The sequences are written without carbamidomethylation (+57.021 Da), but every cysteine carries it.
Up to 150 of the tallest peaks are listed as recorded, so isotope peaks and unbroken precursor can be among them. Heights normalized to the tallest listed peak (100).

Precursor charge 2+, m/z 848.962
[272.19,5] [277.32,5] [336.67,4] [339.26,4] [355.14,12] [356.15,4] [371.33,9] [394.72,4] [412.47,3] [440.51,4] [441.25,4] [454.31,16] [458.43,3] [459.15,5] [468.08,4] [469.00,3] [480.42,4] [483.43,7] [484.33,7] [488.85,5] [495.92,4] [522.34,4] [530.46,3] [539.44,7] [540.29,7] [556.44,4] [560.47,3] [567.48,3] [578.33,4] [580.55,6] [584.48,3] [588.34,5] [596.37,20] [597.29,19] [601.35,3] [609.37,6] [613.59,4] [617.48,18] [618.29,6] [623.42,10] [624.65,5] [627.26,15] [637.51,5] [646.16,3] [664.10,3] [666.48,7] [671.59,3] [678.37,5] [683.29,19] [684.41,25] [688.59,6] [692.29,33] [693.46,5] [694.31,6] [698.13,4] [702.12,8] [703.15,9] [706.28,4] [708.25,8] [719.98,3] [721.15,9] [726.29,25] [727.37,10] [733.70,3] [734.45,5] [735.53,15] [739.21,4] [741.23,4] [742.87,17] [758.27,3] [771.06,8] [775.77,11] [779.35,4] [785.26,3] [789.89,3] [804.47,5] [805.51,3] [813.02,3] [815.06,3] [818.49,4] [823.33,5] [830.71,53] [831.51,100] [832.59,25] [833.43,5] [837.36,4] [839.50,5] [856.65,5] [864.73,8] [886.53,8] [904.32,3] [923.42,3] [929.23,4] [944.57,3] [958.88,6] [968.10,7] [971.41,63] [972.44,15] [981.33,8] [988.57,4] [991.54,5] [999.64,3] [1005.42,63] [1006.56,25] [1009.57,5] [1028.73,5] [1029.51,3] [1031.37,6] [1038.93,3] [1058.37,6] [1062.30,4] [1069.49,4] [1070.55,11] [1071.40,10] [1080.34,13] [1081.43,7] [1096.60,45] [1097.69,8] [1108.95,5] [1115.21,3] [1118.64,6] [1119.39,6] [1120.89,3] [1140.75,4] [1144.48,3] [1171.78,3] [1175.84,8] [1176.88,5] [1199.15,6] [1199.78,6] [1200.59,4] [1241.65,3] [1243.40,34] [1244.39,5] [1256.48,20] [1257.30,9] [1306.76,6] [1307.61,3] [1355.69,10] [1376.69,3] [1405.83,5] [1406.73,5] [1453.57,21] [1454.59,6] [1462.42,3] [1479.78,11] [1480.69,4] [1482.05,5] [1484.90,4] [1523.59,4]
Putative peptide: VIEVGEVDPAAYPLPK, 99%
Molecular formula: C79H125N17O24
Calculated mass: 1695.9083 Da
Matched intensity: 25%
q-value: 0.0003
From protein: asparagine--tRNA ligase (Os01g0372700, A0A0P0V2L3)
Organism: Oryza sativa
Measured neutral mass: 1695.909 Da
Residues whose order the peaks leave open: V1-I2, G5-E6, D8-A11, P13-L14, P15-K16
Assigned peaks: y4+ (454.31) | y5+ (617.48) | y9+ (971.41) | y10+ (1070.55) | y12+ (1256.48) | y13+ (1355.69) | y14++ (742.87) | b4+ (441.25) | b6+ (627.26) | b7+ (726.29) | b11+ (1080.34) | b12+ (1243.40) | b14+ (1453.57) | b7-H2O+ (708.25) | b8-H2O+ (823.33) | y5+ isotope (618.29) | b7+ isotope (727.37) | y9+ isotope (972.44) | b11+ isotope (1081.43) | b12+ isotope (1244.39) | y12+ isotope (1257.30) | b14+ isotope (1454.59)

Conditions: organism=Oryza sativa. Conditions of this sample: material: undifferentiated cultured cells; extract: tryptic digest. The digest was prepared with trypsin. For these measurements the instrument was LTQ Orbitrap. Low-resolution MS/MS; allow 0.5 m/z on fragment masses.